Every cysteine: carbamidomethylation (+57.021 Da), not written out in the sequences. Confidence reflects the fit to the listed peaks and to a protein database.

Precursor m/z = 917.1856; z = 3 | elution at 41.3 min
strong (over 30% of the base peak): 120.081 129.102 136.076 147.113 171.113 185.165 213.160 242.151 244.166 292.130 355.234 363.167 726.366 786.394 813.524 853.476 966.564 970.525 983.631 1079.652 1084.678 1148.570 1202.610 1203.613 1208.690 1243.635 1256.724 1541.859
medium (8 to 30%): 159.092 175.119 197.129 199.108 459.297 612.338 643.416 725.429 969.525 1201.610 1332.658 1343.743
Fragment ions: 147.113 -> y1, 459.297 -> y5, 643.416 -> y7, 813.524 -> y9, 983.631 -> y11, 1084.678 -> y12, 1256.724 -> y14, 1343.743 -> y15, 1541.859 -> y17, 242.151 -> b3, 355.234 -> b4, 853.476 -> b9, 966.564 -> b10, 1079.652 -> b11, 1208.690 -> b12, 129.102 -> y1-H2O, 171.113 -> internal GI, 199.108 -> internal PT
Assignment: AGILKPGDTIIEPTSGN(deam)TGIGLALAAAVK
Match probability: 0.98
Mods: deamidation on N17
Taxon: Gallus gallus
Measured neutral mass: 2748.535 Da
Residues the ladder does not order: A1-I3, K5-T9, P13-T14, G16-N17, G19-I20, G21-L22, A23-L24, A25-V28

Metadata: The digest was prepared with trypsin. Acquisition: HCD on Q Exactive HF.